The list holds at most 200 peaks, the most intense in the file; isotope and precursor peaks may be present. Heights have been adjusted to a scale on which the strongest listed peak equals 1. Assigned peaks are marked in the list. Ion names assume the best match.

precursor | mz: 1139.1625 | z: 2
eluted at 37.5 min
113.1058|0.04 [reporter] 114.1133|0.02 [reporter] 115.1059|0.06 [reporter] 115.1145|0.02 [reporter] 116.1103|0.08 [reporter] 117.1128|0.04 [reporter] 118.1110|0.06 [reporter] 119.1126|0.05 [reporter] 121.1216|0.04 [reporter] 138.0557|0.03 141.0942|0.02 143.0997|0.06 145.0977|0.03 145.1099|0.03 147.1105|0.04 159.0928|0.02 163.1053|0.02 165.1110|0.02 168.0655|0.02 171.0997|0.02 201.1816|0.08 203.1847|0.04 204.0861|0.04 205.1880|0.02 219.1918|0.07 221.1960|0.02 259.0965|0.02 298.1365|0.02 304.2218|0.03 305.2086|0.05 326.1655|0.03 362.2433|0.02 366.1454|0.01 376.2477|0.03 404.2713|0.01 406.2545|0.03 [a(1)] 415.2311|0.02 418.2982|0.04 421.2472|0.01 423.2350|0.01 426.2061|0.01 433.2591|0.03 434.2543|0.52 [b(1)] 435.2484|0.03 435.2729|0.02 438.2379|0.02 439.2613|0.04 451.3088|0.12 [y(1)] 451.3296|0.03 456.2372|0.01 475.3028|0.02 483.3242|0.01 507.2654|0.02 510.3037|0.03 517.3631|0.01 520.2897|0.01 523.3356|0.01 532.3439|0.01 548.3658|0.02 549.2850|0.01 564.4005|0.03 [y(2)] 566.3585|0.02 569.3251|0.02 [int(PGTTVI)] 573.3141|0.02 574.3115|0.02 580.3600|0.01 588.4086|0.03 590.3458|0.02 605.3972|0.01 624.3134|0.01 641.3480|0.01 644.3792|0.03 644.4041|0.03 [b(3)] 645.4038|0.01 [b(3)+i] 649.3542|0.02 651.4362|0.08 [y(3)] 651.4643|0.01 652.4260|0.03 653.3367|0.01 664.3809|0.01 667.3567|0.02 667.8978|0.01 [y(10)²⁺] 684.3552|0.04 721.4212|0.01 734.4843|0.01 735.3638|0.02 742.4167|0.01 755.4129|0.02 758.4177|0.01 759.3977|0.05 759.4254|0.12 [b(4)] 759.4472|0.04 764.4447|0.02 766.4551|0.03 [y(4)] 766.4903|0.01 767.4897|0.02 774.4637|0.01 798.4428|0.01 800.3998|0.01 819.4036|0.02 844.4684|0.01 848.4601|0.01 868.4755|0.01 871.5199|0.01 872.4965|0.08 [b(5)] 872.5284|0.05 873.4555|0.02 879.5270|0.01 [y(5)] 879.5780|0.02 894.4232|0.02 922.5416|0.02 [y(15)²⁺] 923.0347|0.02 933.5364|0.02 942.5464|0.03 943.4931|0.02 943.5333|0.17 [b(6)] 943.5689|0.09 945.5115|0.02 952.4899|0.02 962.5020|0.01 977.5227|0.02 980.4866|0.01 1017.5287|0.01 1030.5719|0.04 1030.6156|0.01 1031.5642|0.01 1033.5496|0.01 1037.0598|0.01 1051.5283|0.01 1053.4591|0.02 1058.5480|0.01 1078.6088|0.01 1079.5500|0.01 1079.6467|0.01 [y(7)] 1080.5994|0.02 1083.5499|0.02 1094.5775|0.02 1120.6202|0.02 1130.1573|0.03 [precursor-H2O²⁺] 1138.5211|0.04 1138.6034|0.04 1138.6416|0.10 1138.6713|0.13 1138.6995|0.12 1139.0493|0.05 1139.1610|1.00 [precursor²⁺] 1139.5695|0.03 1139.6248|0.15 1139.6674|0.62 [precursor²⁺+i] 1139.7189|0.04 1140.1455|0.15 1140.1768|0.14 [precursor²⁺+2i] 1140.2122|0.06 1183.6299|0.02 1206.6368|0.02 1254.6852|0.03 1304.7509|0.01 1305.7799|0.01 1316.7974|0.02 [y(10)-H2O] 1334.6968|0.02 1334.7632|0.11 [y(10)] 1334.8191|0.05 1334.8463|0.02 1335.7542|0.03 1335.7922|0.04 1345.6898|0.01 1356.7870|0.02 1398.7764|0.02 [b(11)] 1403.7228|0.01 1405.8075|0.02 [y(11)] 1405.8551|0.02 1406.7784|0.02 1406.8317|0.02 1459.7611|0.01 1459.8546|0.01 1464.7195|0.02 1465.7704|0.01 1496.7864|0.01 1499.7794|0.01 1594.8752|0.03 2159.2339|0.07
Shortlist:
  [iTRAQ8plex]-EPLDIAPGTTVIDSLK[iTRAQ8plex] 0.99
Modified residues: an iTRAQ 8-plex tag on the N-terminus and an iTRAQ 8-plex tag on K16 | Formula: C88[13C]14H173N23[15N]2O32 | Calculated mass: 2276.3089 Da | Matched intensity: 48% | Bond coverage: 11 of 15 | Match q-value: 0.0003 | Observed mass: 2276.310 Da

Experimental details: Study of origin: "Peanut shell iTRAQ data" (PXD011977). Biological source: Arachis hypogaea. Conditions of this sample: run type: fraction series; material: shell; extract: high-pH reversed-phase peptide fraction; itraq channels: mixed treatment conditions. Digest: trypsin. Run on TripleTOF 5600.